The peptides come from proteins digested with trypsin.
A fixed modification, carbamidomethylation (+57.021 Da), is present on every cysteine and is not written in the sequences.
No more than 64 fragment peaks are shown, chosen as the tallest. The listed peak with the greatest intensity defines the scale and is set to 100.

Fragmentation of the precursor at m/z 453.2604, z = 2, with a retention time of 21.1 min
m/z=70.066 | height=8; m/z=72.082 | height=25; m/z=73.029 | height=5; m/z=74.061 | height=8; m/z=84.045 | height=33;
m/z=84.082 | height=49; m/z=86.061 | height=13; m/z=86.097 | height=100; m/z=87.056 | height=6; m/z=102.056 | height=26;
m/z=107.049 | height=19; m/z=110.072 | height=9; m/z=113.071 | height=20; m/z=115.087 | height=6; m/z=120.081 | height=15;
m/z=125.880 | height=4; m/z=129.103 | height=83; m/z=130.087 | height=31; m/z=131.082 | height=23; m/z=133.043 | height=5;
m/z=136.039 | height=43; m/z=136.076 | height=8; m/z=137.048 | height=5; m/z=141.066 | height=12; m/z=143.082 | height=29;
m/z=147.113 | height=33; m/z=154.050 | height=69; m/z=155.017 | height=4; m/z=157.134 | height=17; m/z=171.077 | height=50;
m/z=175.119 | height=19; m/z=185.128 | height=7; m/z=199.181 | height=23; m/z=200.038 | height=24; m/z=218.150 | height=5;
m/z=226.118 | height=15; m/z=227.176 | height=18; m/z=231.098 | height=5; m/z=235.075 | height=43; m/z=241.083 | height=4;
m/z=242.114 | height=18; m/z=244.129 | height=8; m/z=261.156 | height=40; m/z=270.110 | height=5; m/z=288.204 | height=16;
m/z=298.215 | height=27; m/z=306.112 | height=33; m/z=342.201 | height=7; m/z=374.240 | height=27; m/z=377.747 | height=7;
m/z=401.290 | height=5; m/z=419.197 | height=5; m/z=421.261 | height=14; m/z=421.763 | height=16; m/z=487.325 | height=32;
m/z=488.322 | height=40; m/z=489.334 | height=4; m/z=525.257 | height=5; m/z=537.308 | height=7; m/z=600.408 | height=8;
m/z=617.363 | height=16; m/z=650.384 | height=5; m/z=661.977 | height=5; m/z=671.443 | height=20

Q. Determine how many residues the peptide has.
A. Residue count: 8.

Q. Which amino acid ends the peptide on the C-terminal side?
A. Lysine, written K.

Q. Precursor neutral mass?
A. Using (m/z − 1.00728) × 2, the mass is 904.506 Da.

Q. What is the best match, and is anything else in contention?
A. SM[Oxidation]AILLNK, 0.99

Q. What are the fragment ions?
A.
- 84.08: immonium K-NH3
- 86.10: immonium L/I
- 87.06: immonium N
- 129.10: y1-H2O
- 130.09: y1-NH3
- 147.11: y1
- 171.08: b2-CH4SO
- 235.08: b2
- 242.11: b3-CH4SO
- 244.13: y2-NH3
- 261.16: y2
- 298.22: internal-AIL
- 306.11: b3
- 374.24: y3
- 419.20: b4
- 421.26: parent-CH4SO++
- 487.33: y4
- 600.41: y5
- 671.44: y6

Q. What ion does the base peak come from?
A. Ion: immonium L/I. m/z: 86.097. Corresponds to the immonium ion of leucine or isoleucine.

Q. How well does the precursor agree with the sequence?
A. The calculated m/z is 453.2599, so the error is +1.2 ppm.

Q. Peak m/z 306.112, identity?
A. m/z 306.112 is due to b3, that is, the first 3 residues (SMA), charge 1+.